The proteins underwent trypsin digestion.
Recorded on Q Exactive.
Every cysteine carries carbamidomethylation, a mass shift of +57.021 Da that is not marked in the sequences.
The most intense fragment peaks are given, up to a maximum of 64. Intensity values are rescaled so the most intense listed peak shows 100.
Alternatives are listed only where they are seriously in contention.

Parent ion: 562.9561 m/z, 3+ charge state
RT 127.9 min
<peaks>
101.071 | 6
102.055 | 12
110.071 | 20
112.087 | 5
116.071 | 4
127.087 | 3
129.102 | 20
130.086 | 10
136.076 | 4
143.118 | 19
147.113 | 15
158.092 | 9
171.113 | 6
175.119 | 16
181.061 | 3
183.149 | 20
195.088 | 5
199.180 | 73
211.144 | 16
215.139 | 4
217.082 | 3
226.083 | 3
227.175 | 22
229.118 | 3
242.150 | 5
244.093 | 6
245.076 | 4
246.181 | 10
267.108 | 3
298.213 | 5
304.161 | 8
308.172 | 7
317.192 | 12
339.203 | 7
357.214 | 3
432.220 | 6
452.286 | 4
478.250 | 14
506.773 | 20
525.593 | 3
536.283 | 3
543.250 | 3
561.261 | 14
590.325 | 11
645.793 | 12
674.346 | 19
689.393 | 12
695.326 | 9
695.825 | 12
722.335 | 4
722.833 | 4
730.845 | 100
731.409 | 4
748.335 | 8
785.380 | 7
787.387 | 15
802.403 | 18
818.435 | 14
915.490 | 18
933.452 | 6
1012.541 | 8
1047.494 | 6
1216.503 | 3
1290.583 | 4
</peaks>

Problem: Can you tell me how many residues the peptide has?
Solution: 15 residues in total.

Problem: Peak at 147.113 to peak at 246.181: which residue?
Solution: They sit 99.068 apart, and that matches valine (V) (residue mass 99.068).

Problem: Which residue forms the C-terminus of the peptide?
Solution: K, that is, lysine.

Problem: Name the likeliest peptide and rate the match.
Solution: {"IIAVNENGKDEEEVK": "confident, 99%"}

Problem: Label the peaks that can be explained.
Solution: 102.055 [imm E], 129.102 [y1-H2O], 130.086 [y1-NH3], 143.118 [int AV-CO], 147.113 [y1], 171.113 [int AV], 199.180 [a2], 217.082 [int DE-CO], 226.083 [int NE-H2O], 227.175 [b2], 229.118 [int EV], 244.093 [int NE], 245.076 [int DE], 246.181 [y2], 298.213 [b3], 357.214 [y3-H2O], 645.793 [y11 2+], 695.326 [y12 2+], 695.825 [y12 2+ isotope], 722.335 [y13-NH3 2+], 722.833 [y13-NH3 2+ isotope], 730.845 [y13 2+], 748.335 [y6], 787.387 [y14 2+], 933.452 [y8], 1047.494 [y9], 1290.583 [y11]
Likely interfering peptide: LPLQIEDAAR, 2+, precursor 563.32. Ions: 175.119 [y1], 211.144 [b2], 317.192 [y3], 432.220 [y4], 452.286 [b4], 561.261 [y5], 674.346 [y6], 802.403 [y7], 915.490 [y8], 1012.541 [y9]